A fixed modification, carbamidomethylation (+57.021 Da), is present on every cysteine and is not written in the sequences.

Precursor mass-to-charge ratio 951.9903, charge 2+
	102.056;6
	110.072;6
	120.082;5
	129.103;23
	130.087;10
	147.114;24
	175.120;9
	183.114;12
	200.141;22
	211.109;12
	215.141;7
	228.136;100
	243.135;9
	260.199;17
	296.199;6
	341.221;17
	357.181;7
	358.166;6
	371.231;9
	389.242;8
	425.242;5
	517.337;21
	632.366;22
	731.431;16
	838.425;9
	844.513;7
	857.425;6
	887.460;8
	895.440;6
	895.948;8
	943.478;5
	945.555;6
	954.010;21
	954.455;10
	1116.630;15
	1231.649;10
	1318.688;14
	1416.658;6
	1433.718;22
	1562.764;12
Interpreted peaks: 147.11 -> y1, 260.20 -> y2, 389.24 -> y3, 517.34 -> y4, 632.37 -> y5, 731.43 -> y6, 844.51 -> y7, 945.56 -> y8, 1116.63 -> y10, 1231.65 -> y11, 1318.69 -> y12, 1433.72 -> y13, 1562.76 -> y14, 838.43 -> y15++, 895.44 -> y16++, 228.14 -> b2, 341.22 -> b3, 129.10 -> y1-H2O, 130.09 -> y1-NH3, 371.23 -> y3-H2O, 211.11 -> b2-NH3, 200.14 -> a2, 943.48 -> precursor-NH3++, 215.14 -> int TI, 243.14 -> int LE, 357.18 -> int NLE, 102.06 -> Imm-E, 895.95 -> y16++ isotope
Best hit: INLEDSDGNTIVDKEIK
Assignment confidence: 99%
PTMs: none; Formula: C80H135N21O32; Error: +4.1 ppm; Intensity explained: 82%; Bonds covered: 15 of 16; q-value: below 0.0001; Organism: Candida albicans; Measured neutral mass: 1901.966 Da

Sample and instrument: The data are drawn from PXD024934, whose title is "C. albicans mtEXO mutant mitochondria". Organism(s): Candida albicans. The sample: material: isolated mitochondria; extract: FASP trypsin digest. Protein digestion was performed with trypsin. Spectra were recorded on LTQ Orbitrap Elite using HCD fragmentation.